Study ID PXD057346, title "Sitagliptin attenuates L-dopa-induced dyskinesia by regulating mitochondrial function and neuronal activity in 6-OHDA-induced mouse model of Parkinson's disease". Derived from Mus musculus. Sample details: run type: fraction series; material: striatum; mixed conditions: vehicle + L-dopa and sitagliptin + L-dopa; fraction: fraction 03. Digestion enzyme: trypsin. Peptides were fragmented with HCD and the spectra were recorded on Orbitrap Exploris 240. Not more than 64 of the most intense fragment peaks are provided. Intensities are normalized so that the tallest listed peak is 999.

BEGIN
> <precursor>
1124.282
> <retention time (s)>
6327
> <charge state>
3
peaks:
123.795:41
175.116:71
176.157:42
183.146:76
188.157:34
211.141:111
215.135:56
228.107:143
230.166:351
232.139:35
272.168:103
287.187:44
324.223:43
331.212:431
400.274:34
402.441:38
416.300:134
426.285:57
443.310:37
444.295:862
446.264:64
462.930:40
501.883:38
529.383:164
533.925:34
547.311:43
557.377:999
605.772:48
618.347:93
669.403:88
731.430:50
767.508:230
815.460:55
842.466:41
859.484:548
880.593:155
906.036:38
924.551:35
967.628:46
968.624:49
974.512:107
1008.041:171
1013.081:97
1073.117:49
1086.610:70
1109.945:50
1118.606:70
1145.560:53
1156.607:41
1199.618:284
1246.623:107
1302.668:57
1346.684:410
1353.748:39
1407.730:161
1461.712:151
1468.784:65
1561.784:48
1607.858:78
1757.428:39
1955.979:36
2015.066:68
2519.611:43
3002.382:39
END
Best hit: [TMT6plex]-TIIPLISQC[Carbamidomethyl]TPK[TMT6plex]VDFPQDQLATLTGR, 0.99
Chemical formula: C145[13C]8H254N36[15N]2O44S
Calculated mass: 3369.8736 Da
Explained intensity: 82%
Bond coverage: 19 of 25
Protein match: Malate dehydrogenase, mitochondrial (Mdh2, P08249)
Protein positions: 204-229
Organism: Mus musculus
Precursor neutral mass: 3369.824 Da
Stretches of unproven order: P4-L5, Q8-T10, P11-K12, P16-Q17, L23-T24
Fragment annotation: {"557.377": "b3", "444.295": "b2", "859.484": "y8", "331.212": "b1", "1346.684": "y12", "230.166": "intact tag", "1199.618": "y11", "767.508": "b5", "1008.041": "y16 2+", "529.383": "a3", "1407.730": "y23 2+", "880.593": "b6", "1461.712": "y13", "416.300": "a2", "211.141": "internal-IP", "974.512": "y9", "1013.081": "b14 2+", "618.347": "y6", "669.403": "internal-PK[TMT6plex]VD", "183.146": "internal-IP-CO", "175.116": "y1", "1118.606": "prec-NH3 3+", "1086.610": "b15 2+", "2015.066": "y16", "446.264": "y4", "426.285": "b2-H2O", "1302.668": "y21 2+", "215.135": "internal-TL", "731.430": "y7", "968.624": "b7 iso1", "967.628": "b7", "324.223": "internal-IIP", "547.311": "y5", "842.466": "y8-NH3", "906.036": "b12 2+", "232.139": "y2"}